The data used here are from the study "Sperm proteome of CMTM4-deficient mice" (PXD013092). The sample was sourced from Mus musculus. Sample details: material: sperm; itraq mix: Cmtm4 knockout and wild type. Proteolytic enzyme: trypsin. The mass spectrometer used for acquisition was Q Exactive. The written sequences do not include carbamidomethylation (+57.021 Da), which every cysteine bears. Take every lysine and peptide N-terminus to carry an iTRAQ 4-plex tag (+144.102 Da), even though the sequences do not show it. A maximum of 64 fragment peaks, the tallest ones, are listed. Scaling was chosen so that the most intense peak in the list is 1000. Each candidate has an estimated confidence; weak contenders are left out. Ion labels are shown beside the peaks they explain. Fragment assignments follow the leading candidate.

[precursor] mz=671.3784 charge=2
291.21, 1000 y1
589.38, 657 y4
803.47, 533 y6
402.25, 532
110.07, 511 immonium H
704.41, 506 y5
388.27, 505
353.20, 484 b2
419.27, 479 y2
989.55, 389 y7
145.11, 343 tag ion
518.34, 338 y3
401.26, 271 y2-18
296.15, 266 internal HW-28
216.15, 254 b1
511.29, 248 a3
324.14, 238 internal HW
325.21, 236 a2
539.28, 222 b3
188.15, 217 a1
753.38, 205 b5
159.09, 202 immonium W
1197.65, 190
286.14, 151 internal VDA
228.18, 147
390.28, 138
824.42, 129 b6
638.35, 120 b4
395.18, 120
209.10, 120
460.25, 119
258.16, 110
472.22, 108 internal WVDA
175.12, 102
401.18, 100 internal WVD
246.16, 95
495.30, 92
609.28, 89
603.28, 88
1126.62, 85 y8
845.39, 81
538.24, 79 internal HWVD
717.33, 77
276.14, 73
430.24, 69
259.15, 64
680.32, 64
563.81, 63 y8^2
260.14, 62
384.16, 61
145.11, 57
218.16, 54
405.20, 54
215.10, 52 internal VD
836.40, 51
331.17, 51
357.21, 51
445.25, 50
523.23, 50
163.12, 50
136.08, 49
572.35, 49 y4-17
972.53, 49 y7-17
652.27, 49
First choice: AHWVDAVQK
Match probability: 99%
Mods: only the fixed ones
Formula: C56[13C]6H96N16[15N]2O15
Share of listed intensity explained: 71%
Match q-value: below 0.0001
Measured neutral mass: 1340.742 Da